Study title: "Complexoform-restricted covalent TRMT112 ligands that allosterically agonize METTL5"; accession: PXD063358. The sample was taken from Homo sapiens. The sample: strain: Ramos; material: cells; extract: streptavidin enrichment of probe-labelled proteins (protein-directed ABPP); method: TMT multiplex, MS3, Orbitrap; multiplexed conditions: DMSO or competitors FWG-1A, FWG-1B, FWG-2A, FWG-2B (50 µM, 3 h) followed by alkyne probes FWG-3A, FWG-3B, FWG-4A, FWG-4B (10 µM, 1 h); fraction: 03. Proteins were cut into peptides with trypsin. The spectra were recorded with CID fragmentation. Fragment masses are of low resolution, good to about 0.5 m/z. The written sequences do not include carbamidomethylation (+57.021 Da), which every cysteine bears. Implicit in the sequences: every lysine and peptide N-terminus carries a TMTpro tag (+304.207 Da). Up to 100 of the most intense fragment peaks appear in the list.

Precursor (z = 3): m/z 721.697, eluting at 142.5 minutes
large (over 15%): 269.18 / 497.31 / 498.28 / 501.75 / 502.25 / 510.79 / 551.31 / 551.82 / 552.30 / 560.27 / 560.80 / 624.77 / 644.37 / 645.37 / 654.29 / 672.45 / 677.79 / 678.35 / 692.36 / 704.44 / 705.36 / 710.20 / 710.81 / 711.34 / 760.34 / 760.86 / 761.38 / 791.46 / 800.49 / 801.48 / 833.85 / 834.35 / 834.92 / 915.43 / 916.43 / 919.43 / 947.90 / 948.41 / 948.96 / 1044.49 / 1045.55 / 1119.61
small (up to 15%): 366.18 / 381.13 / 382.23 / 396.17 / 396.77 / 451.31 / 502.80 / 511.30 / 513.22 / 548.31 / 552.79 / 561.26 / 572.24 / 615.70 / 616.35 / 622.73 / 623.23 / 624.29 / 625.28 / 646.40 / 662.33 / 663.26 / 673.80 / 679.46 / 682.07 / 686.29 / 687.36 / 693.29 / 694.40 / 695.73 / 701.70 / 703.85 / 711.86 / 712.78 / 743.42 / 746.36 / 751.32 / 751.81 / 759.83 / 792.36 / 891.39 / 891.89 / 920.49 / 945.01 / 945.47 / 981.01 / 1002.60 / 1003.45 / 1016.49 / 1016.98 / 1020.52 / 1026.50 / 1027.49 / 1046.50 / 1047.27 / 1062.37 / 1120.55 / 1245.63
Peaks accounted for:
mz,ion
269.18,y2 +HL
382.23,y3 +I
497.31,y4 +D
644.37,y5 +F
743.42,y6 +V
800.49,y7 +G
915.43,y8 +D
1044.49,y9 +E
572.24,y10++ +V
692.36,b3 +EEE
791.46,b4 +V
919.43,b5 +Q
1020.52,b6 +T
1119.61,b7 +V
624.77,b8++ +E
710.81,b10++ +DG
760.34,b11++ +V
834.35,b12++ +F
948.41,b14++ +DI
1016.49,b15++ +H
1026.50,y9-H2O
1002.60,b6-H2O
498.28,y4 isotope
645.37,y5 isotope
693.29,b3 isotope
792.36,b4 isotope
801.48,y7 isotope
920.49,b5 isotope
1045.55,y9 isotope
1120.55,b7 isotope
First choice: EEEVQTVEDGVFDIHL [secure, 99%]
PTMs: only the fixed ones; Bond coverage: 13 of 15; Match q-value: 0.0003; Observed mass: 2162.069 Da